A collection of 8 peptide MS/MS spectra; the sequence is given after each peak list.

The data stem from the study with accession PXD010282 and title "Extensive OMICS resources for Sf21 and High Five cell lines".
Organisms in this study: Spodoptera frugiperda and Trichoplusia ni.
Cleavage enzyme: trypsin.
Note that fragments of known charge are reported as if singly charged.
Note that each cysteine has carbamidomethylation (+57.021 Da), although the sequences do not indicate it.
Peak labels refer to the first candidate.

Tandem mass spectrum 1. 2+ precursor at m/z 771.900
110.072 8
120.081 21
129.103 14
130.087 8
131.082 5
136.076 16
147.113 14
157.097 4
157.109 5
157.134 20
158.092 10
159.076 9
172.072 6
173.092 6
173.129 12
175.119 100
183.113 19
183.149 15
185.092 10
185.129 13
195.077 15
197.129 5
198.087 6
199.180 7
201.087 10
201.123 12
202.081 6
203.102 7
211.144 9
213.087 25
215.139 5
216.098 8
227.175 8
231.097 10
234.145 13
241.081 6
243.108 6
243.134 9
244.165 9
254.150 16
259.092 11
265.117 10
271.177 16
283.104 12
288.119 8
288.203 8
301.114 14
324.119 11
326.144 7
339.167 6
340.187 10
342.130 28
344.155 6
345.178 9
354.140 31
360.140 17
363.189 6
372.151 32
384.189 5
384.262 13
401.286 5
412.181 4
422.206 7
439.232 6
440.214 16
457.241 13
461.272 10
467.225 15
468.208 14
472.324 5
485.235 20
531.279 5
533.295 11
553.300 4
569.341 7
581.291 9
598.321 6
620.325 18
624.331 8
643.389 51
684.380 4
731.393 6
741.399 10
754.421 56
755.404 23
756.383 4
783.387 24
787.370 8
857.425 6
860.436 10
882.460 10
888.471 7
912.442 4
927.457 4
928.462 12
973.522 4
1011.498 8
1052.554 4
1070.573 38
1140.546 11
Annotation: 147.11 -> y1, 244.17 -> y2, 531.28 -> y5, 731.39 -> y7, 860.44 -> y8, 973.52 -> y9, 1070.57 -> y10, 231.10 -> b2, 360.14 -> b3, 129.10 -> y1-H2O, 130.09 -> y1-NH3, 422.21 -> y8-NH3++, 1052.55 -> y10-H2O, 213.09 -> b2-H2O, 342.13 -> b3-H2O, 203.10 -> a2
Proposed peptide: ETELPIETVEASPK (prob. 0.99)
Chemical formula: C67H111N15O26 | Theoretical neutral mass: 1541.7825 Da | Neutral mass: 1541.785 Da

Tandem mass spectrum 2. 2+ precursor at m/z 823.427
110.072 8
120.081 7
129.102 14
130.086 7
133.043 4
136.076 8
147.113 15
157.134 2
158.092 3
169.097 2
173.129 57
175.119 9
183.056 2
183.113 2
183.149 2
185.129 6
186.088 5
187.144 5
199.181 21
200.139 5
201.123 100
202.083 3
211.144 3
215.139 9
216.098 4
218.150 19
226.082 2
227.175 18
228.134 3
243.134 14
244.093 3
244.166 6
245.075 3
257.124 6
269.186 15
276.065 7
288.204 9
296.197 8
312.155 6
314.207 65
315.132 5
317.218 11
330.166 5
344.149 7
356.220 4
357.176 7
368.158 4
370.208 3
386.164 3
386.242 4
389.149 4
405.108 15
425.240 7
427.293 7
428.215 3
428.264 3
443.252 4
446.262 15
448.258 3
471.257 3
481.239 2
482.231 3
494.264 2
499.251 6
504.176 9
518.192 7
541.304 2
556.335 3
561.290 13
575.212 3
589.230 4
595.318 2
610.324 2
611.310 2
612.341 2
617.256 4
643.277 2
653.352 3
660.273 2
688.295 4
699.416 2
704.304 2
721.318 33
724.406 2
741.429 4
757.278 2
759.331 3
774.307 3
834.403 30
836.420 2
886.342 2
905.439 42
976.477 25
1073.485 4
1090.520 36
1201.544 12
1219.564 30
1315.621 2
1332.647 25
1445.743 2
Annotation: 147.11 -> y1, 218.15 -> y2, 317.22 -> y3, 446.26 -> y4, 561.29 -> y5, 721.32 -> y6, 834.40 -> y7, 905.44 -> y8, 976.48 -> y9, 1090.52 -> y10, 1219.56 -> y11, 1332.65 -> y12, 1445.74 -> y13, 201.12 -> b2, 314.21 -> b3, 427.29 -> b4, 556.34 -> b5, 129.10 -> y1-H2O, 130.09 -> y1-NH3, 200.14 -> y2-H2O, 1073.49 -> y10-NH3, 1201.54 -> y11-H2O, 1315.62 -> y12-NH3, 183.11 -> b2-H2O, 296.20 -> b3-H2O, 653.35 -> b6-NH3, 173.13 -> a2, 157.13 -> int(AL-CO), 158.09 -> int(NA-CO), 185.13 -> int(AL), 186.09 -> int(NA), 199.18 -> int(LI-CO), 215.14 -> int(LE-CO), 216.10 -> int(EN-CO), 226.08 -> int(EN-H2O), 227.18 -> int(LI), 243.13 -> int(LE), 244.09 -> int(EN), 245.08 -> int(DE), 257.12 -> int(NAA), 276.07 -> int(CD), 315.13 -> int(ENA), 356.22 -> int(ILE), 357.18 -> int(LEN), 370.21 -> int(NAAL), 386.16 -> int(ENAA), 389.15 -> int(LCD), 405.11 -> int(CDE), 428.22 -> int(LENA), 504.18 -> int(CDEV), 518.19 -> int(LCDE), 133.04 -> C(cam) immonium
Proposed peptide: SLILENAALCDEVAK (prob. 0.99)
Chemical formula: C70H120N18O25S | Theoretical neutral mass: 1644.8393 Da | Neutral mass: 1644.839 Da

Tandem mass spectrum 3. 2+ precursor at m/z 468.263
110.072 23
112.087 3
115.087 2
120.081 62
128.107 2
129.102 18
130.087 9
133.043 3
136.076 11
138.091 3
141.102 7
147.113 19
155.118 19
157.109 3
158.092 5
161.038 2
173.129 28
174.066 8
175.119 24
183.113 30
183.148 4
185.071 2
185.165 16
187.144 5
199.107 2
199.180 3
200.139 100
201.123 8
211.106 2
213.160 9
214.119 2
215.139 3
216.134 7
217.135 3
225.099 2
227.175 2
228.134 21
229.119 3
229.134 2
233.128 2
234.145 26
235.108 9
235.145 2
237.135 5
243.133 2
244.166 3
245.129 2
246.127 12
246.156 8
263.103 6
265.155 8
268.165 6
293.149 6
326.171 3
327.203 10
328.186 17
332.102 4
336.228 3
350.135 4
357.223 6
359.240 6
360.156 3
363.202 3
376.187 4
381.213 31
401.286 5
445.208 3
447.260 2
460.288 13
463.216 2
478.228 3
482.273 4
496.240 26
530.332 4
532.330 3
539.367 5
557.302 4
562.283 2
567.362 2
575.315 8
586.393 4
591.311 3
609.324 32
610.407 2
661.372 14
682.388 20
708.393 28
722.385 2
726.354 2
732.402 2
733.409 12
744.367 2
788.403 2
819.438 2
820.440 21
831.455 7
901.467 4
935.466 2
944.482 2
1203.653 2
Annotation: 147.11 -> y1, 234.15 -> y2, 381.21 -> y3, 496.24 -> y4, 609.32 -> y5, 708.39 -> y6, 228.13 -> b2, 327.20 -> b3, 129.10 -> y1-H2O, 130.09 -> y1-NH3, 216.13 -> y2-H2O, 363.20 -> y3-H2O, 478.23 -> y4-H2O, 591.31 -> y5-H2O, 211.11 -> b2-NH3, 200.14 -> a2, 185.17 -> int(LV-CO), 201.12 -> int(ID-CO), 213.16 -> int(LV), 229.12 -> int(ID), 235.11 -> int(FS), 263.10 -> int(DF), 328.19 -> int(VID), 350.14 -> int(DFS), 376.19 -> int(IDF), 463.22 -> int(IDFS), 120.08 -> F immonium
Proposed peptide: NLVIDFSK (prob. 0.99)
Chemical formula: C43H70N10O13 | Theoretical neutral mass: 934.5124 Da | Neutral mass: 934.511 Da

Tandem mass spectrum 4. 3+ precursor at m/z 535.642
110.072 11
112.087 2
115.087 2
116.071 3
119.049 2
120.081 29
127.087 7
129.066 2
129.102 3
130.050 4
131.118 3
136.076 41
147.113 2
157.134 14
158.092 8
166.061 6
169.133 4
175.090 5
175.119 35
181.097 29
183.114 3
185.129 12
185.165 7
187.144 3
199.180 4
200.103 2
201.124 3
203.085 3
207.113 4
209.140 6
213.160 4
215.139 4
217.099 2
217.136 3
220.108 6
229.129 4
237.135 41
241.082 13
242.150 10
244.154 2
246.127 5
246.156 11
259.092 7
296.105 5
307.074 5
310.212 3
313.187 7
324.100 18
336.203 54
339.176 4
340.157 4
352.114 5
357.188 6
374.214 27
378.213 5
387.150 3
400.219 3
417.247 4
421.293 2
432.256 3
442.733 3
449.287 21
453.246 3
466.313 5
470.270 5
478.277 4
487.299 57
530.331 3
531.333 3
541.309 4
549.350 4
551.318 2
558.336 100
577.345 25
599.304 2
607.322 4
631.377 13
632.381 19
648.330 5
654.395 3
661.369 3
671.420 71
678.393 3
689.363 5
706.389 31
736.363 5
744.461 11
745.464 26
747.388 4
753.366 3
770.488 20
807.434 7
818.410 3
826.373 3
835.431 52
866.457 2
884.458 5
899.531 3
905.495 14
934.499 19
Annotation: 175.12 -> y1, 246.16 -> y2, 374.21 -> y3, 487.30 -> y4, 244.15 -> y4++, 558.34 -> y5, 671.42 -> y6, 770.49 -> y7, 899.53 -> y8, 237.14 -> b2, 336.20 -> b3, 449.29 -> b4, 577.35 -> b5, 706.39 -> b6, 835.43 -> b7, 934.50 -> b8, 158.09 -> y1-NH3, 229.13 -> y2-NH3, 357.19 -> y3-NH3, 470.27 -> y4-NH3, 541.31 -> y5-NH3, 654.40 -> y6-NH3, 689.36 -> b6-NH3, 818.41 -> b7-NH3, 209.14 -> a2, 421.29 -> a4, 549.35 -> a5, 678.39 -> a6, 807.43 -> a7, 157.13 -> int(LA-CO), 185.13 -> int(LA), 185.17 -> int(VL-CO), 200.10 -> int(QA), 213.16 -> int(VL), 241.08 -> int(EE-H2O), 242.15 -> int(LQ), 259.09 -> int(EE), 313.19 -> int(ALQ), 387.15 -> int(QEE), 478.28 -> int(HVLQ), 110.07 -> H immonium, 112.09 -> R-NH3 immonium
Proposed peptide: VHVLQEEVLALQAR (prob. 0.99)
Chemical formula: C71H121N21O21 | Theoretical neutral mass: 1603.9046 Da | Neutral mass: 1603.904 Da

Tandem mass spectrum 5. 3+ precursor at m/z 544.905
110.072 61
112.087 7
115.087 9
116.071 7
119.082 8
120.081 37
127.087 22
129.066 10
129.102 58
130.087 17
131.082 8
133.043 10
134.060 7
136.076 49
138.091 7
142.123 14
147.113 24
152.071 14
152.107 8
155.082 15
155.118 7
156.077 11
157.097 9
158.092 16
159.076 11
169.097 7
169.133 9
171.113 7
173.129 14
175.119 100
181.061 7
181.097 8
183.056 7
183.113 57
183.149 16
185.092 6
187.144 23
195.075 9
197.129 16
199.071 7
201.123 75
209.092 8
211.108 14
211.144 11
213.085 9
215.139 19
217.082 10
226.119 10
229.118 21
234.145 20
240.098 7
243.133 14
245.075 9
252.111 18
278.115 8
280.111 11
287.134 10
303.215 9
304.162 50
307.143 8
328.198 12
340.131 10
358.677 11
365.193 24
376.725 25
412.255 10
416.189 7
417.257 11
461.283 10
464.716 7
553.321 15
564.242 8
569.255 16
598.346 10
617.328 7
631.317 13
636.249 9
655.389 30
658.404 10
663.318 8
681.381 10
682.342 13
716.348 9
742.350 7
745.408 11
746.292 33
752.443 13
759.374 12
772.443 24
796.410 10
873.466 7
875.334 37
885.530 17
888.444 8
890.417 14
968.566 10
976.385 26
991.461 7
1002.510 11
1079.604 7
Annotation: 175.12 -> y1, 553.32 -> y4, 681.38 -> y6, 796.41 -> y7, 155.08 -> b2, 158.09 -> y1-NH3, 127.09 -> a2, 110.07 -> H immonium, 112.09 -> R-NH3 immonium, 120.08 -> F immonium, 133.04 -> C(cam) immonium
Proposed peptide: GPTCFNCDGAHQLR (prob. 0.90)
Chemical formula: C66H101N23O22S2 | Theoretical neutral mass: 1631.6933 Da | Neutral mass: 1631.693 Da

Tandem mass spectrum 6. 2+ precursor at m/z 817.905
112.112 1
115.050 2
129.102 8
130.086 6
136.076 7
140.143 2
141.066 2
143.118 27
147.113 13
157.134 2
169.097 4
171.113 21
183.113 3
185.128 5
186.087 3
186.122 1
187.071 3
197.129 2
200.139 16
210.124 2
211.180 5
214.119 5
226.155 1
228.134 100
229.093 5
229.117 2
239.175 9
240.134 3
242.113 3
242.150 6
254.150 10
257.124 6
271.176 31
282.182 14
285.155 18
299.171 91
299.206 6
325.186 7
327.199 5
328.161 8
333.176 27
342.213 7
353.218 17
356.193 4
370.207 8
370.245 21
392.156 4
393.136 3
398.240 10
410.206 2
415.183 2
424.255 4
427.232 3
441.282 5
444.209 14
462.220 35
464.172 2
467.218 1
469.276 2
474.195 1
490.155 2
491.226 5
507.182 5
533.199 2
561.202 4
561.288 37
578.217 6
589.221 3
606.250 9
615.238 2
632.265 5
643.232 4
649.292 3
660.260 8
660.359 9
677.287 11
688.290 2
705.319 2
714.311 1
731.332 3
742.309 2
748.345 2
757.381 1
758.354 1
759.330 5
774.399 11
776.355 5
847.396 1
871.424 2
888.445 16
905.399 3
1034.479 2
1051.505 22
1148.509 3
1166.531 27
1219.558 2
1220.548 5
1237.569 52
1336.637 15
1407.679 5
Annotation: 147.11 -> y1, 333.18 -> y3, 462.22 -> y4, 561.29 -> y5, 660.36 -> y6, 774.40 -> y7, 888.45 -> y8, 1051.51 -> y9, 1166.53 -> y10, 1237.57 -> y11, 1336.64 -> y12, 1407.68 -> y13, 115.05 -> b2, 228.13 -> b3, 299.17 -> b4, 398.24 -> b5, 469.28 -> b6, 129.10 -> y1-H2O, 130.09 -> y1-NH3, 444.21 -> y4-H2O, 1034.48 -> y9-NH3, 1219.56 -> y11-H2O, 1220.55 -> y11-NH3, 210.12 -> b3-H2O, 200.14 -> a3, 271.18 -> a4, 370.25 -> a5, 441.28 -> a6, 143.12 -> int(GI-CO), 157.13 -> int(IA-CO), 171.11 -> int(GI), 185.13 -> int(IA), 186.12 -> int(NV-CO), 187.07 -> int(AD), 214.12 -> int(NV), 229.09 -> int(NN), 229.12 -> int(VE), 242.15 -> int(GIA), 328.16 -> int(NNV), 392.16 -> int(YNN), 415.18 -> int(VEGE), 427.23 -> int(NNVV), 491.23 -> int(YNNV), 507.18 -> int(DYNN), 136.08 -> Y immonium
Proposed peptide: GGIAVADYNNVVEGEK (prob. 0.99)
Chemical formula: C70H111N19O26 | Theoretical neutral mass: 1633.7948 Da | Neutral mass: 1633.795 Da

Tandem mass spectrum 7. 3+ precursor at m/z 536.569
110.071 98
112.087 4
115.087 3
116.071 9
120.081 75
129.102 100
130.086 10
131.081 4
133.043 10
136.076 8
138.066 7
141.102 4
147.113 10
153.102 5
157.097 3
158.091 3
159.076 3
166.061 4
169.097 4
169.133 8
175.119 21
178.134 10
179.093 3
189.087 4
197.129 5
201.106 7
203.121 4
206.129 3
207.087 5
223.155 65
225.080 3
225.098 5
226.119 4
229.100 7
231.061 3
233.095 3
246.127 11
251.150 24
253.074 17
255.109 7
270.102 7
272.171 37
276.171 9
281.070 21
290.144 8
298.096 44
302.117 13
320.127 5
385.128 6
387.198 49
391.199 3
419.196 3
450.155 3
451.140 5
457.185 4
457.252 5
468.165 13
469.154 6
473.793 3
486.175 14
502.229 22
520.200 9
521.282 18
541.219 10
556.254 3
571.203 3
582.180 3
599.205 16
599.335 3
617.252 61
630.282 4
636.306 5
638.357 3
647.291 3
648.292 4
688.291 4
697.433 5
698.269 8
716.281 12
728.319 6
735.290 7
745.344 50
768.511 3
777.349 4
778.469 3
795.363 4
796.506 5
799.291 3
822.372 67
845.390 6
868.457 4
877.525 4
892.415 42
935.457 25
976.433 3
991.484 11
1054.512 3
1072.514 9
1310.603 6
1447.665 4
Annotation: 116.07 -> y1, 272.17 -> y2, 387.20 -> y3, 502.23 -> y4, 617.25 -> y5, 745.34 -> y6, 892.42 -> y7, 991.48 -> y8, 1310.60 -> y11, 1447.67 -> y12, 298.10 -> b2, 385.13 -> b3, 486.18 -> b4, 716.28 -> b6, 728.32 -> y6-NH3, 647.29 -> y11-NH3++, 468.17 -> b4-H2O, 599.21 -> b5-H2O, 698.27 -> b6-H2O, 133.04 -> a1, 270.10 -> a2, 688.29 -> a6, 189.09 -> int(ST), 207.09 -> int(HS-H2O), 225.10 -> int(HS), 231.06 -> int(DD), 233.10 -> int(TM), 276.17 -> int(FK), 302.12 -> int(STM-H2O), 320.13 -> int(STM), 391.20 -> int(FKD), 419.20 -> int(STMV), 457.19 -> int(HSTM), 110.07 -> H immonium, 112.09 -> R-NH3 immonium, 120.08 -> F immonium
Proposed peptide: CHSTMVFKDDDRP (prob. 0.99)
Chemical formula: C66H102N20O23S2 | Theoretical neutral mass: 1606.6868 Da | Neutral mass: 1606.685 Da

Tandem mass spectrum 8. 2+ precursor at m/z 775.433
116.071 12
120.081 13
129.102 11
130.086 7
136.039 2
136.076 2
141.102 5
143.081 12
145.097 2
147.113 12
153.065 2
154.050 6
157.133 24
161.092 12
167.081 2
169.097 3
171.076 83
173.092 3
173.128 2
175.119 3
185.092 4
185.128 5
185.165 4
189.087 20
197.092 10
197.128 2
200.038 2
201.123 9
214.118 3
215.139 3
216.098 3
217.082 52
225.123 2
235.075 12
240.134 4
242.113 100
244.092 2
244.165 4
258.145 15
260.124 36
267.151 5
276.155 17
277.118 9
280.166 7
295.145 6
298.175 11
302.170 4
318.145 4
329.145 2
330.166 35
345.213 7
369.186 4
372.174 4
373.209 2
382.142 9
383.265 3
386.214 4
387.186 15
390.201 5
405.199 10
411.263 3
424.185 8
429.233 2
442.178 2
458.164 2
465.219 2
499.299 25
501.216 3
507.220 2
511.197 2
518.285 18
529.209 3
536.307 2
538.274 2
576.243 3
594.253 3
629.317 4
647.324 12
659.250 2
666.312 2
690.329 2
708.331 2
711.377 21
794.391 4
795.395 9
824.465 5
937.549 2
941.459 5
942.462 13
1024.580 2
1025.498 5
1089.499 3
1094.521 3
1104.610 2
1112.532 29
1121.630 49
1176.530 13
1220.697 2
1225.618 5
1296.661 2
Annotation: 175.12 -> y1, 386.21 -> y3, 499.30 -> y4, 711.38 -> y6, 824.47 -> y7, 937.55 -> y8, 1024.58 -> y9, 1121.63 -> y10, 1220.70 -> y11, 217.08 -> b2, 330.17 -> b3, 429.23 -> b4, 369.19 -> y3-NH3, 1104.61 -> y10-NH3, 189.09 -> a2, 302.17 -> a3, 280.17 -> int(PSL-H2O), 298.18 -> int(PSL), 411.26 -> int(PSLL)
Proposed peptide: SEIVPSLLPDLPNR (prob. 0.99)
Chemical formula: C69H116N18O22 | Theoretical neutral mass: 1548.8512 Da | Neutral mass: 1548.851 Da